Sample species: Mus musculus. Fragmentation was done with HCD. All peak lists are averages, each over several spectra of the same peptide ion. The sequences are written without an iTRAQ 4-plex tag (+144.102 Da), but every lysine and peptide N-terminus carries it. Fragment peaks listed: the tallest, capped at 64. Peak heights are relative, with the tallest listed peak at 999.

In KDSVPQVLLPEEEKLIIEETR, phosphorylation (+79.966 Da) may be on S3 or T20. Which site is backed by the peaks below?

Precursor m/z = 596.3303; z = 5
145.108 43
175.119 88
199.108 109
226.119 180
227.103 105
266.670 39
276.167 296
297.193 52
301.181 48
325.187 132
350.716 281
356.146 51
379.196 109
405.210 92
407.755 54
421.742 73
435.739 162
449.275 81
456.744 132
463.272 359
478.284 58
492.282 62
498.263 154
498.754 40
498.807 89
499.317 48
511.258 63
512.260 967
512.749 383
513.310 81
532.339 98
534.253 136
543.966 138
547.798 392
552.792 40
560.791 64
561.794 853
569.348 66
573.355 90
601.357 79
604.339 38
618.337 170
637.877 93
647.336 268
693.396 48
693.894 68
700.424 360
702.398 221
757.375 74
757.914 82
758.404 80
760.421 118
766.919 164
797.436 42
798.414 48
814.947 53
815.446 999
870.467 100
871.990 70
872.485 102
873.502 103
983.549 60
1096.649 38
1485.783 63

S3 is the site: KDS(ph)VPQVLLPEEEKLIIEETR. Checked against b6²⁺ at 512.260, b7²⁺ at 561.794 and y12²⁺ at 815.446: S3 fits, no fit for T20.

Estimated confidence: 99%
Interpreted peaks: 175.119 -> y1; 276.167 -> y2; 405.210 -> y3; 534.253 -> y4; 647.336 -> y5; 760.421 -> y6; 873.502 -> y7; 573.355 -> y8²⁺; 637.877 -> y9²⁺; 702.398 -> y10²⁺; 766.919 -> y11²⁺; 815.446 -> y12²⁺; 543.966 -> y12³⁺; 871.990 -> y13²⁺; 532.339 -> b2; 266.670 -> b2²⁺; 512.260 -> b6²⁺; 561.794 -> b7²⁺; 618.337 -> b8²⁺; 693.396 -> y10-H2O²⁺; 757.914 -> y11-H2O²⁺; 758.404 -> y11-NH3²⁺; 601.357 -> b3-H3PO4; 301.181 -> b3-H3PO4²⁺; 700.424 -> b4-H3PO4; 350.716 -> b4-H3PO4²⁺; 463.272 -> b6-H3PO4²⁺; 552.792 -> b7-H2O²⁺; 569.348 -> b8-H3PO4²⁺; 199.108 -> PE-CO internal; 226.119 -> PQ internal; 227.103 -> PE internal; 325.187 -> VPQ internal; 356.146 -> PEE internal; 757.375 -> PEEEK internal; 870.467 -> PEEEKL internal; 145.108 -> whole tag; 693.894 -> y10-H2O²⁺+i; 872.485 -> y13²⁺+i